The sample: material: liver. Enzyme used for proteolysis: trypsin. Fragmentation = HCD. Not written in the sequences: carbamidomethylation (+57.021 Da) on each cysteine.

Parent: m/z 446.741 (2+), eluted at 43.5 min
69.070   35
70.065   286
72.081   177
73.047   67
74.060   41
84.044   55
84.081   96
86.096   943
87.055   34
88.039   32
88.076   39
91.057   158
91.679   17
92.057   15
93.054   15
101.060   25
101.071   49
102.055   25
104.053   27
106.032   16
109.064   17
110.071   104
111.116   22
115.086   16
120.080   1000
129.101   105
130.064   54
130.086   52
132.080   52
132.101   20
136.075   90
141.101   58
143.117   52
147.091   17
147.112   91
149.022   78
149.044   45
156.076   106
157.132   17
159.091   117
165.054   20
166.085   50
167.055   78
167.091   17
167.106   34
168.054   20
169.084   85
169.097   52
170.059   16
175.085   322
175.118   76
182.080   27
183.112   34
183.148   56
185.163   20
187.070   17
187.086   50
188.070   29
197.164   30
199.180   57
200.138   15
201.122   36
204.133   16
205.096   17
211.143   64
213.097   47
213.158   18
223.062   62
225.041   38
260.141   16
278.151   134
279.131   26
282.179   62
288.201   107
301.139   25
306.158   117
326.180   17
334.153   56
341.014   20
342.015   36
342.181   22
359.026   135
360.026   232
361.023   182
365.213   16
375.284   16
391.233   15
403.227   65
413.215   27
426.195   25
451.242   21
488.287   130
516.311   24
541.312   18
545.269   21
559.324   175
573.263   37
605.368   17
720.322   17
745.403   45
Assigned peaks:
immonium P	70.065
immonium K-NH3	84.081
immonium L/I	86.096
immonium M	104.053
immonium F	120.080
y1-H2O	129.101
y1-NH3	130.086
internal-AP-CO	141.101
y1	147.112
immonium W	159.091
internal-AP	169.097
internal-PI-CO	183.148
internal-PI	211.143
y2-H2O	260.141
y2	278.151
internal-API	282.179
a2	306.158
b2	334.153
internal-PIM	342.181
y3	391.233
y4	488.287
y5	559.324
y6	745.403
Putative peptide: FWAPIMK (highly likely)
Monoisotopic mass: 891.4677 Da | Bond coverage: 6 of 6 | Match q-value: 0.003 | Peptide ends: one end was not made by the enzyme | Residues the ladder does not order: none